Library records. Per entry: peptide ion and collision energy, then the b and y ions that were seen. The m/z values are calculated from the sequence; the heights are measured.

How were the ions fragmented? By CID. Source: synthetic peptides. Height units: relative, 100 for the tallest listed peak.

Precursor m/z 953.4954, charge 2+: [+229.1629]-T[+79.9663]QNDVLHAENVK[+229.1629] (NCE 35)
> 376.2757,"36" = y1+
> 411.1842,"18" = b1+
> 475.3441,"13" = y2+
> 539.2428,"3" = b2+
> 589.3871,"44" = y3+
> 594.7842,"1" = b8++
> 653.2857,"15" = b3+
> 684.3777,"3" = y10++
> 716.3270,"7" = b10++
> 718.4297,"28" = y4+
> 748.4069,"6" = y11++
> 765.8612,"5" = b11++
> 768.3127,"75" = b4+
> 789.4668,"61" = y5+
> 867.3811,"35" = b5+
> 926.5257,"68" = y6+
> 980.4651,"28" = b6+
> 1039.6097,"55" = y7+
> 1117.5240,"23" = b7+
> 1138.6782,"100" = y8+
> 1188.5612,"11" = b8+
> 1253.7051,"15" = y9+
> 1317.6038,"18" = b9+
> 1367.7480,"17" = y10+
> 1431.6467,"7" = b10+
> 1495.8066,"28" = y11+
> 1530.7151,"20" = b11+

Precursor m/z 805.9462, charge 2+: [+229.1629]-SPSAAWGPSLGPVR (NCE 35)
> 317.2022,"33" = b1+
> 371.2401,"2" = y3+
> 428.2616,"7" = y4+
> 484.7693,"2" = y9++
> 501.2870,"8" = b3+
> 541.3456,"4" = y5+
> 572.3242,"22" = b4+
> 628.3777,"2" = y6+
> 643.3613,"35" = b5+
> 647.8488,"4" = y13++
> 725.4304,"20" = y7+
> 782.4519,"49" = y8+
> 829.4406,"22" = b6+
> 886.4620,"20" = b7+
> 968.5312,"36" = y9+
> 983.5148,"1" = b8+
> 1039.5684,"23" = y10+
> 1070.5469,"7" = b9+
> 1110.6055,"10" = y11+
> 1183.6309,"9" = b10+
> 1197.6375,"8" = y12+
> 1240.6523,"10" = b11+
> 1294.6902,"100" = y13+
> 1436.7736,"7" = b13+

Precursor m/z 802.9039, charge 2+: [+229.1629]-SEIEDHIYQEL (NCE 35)
> 389.2031,"2" = y3+
> 446.2448,"3" = b2+
> 470.7323,"15" = b6++
> 527.2744,"15" = b7++
> 552.2664,"9" = y4+
> 559.3289,"7" = b3+
> 608.8060,"25" = b8++
> 644.8064,"19" = y10++
> 665.3505,"2" = y5+
> 672.8353,"40" = b9++
> 688.3715,"12" = b4+
> 737.3566,"100" = b10++
> 917.4363,"2" = y7+
> 940.4573,"13" = b6+
> 1053.5414,"23" = b7+
> 1216.6047,"11" = b8+
> 1288.6056,"1" = y10+

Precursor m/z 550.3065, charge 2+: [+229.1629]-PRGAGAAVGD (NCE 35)
> 191.0663,"5" = y2+
> 290.1347,"3" = y3+
> 334.7057,"3" = b5++
> 361.1718,"5" = y4+
> 370.2242,"7" = b6++
> 387.1987,"3" = y9++
> 405.7428,"37" = b7++
> 432.2089,"4" = y5+
> 455.2770,"100" = b8++
> 483.7878,"75" = b9++
> 489.2303,"3" = y6+
> 540.3455,"8" = b3+
> 560.2675,"2" = y7+
> 611.3827,"5" = b4+
> 617.2889,"2" = y8+
> 668.4041,"2" = b5+
> 739.4412,"8" = b6+
> 773.3900,"1" = y9+
> 810.4783,"43" = b7+
> 909.5468,"11" = b8+

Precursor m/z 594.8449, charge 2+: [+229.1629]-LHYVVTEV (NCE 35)
> 247.1288,"3" = y2+
> 343.2543,"2" = b1+
> 348.1765,"9" = y3+
> 371.7261,"12" = b4++
> 421.2603,"28" = b5++
> 447.2449,"5" = y4+
> 471.7841,"19" = b6++
> 480.3132,"6" = b2+
> 536.3054,"100" = b7++
> 546.3134,"10" = y5+
> 643.3765,"6" = b3+
> 709.3767,"1" = y6+
> 742.4449,"22" = b4+
> 841.5134,"36" = b5+
> 846.4356,"1" = y7+
> 942.5610,"9" = b6+

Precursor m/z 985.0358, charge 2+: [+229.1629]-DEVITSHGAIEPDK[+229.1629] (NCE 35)
> 345.1971,"16" = b1+
> 376.2757,"78" = y1+
> 474.2397,"42" = b2+
> 491.3027,"6" = y2+
> 506.2691,"1" = b7++
> 534.7798,"2" = b8++
> 548.3034,"4" = y8++
> 570.2983,"8" = b9++
> 573.3082,"39" = b3+
> 588.3555,"100" = y3+
> 591.8195,"1" = y9++
> 642.3433,"1" = y10++
> 686.3922,"46" = b4+
> 691.3617,"4" = b11++
> 698.8853,"3" = y11++
> 717.3980,"24" = y4+
> 739.8881,"3" = b12++
> 748.4196,"7" = y12++
> 787.4399,"34" = b5+
> 797.4016,"8" = b13++
> 812.9408,"29" = y13++
> 830.4821,"21" = y5+
> 874.4719,"29" = b6+
> 901.5192,"26" = y6+
> 958.5406,"69" = y7+
> 1011.5308,"21" = b7+
> 1068.5522,"16" = b8+
> 1095.5996,"39" = y8+
> 1139.5895,"27" = b9+
> 1182.6316,"28" = y9+
> 1252.6735,"38" = b10+
> 1283.6793,"44" = y10+
> 1381.7161,"76" = b11+
> 1396.7633,"21" = y11+
> 1478.7688,"1" = b12+
> 1495.8318,"10" = y12+
> 1593.7958,"51" = b13+
> 1624.8744,"7" = y13+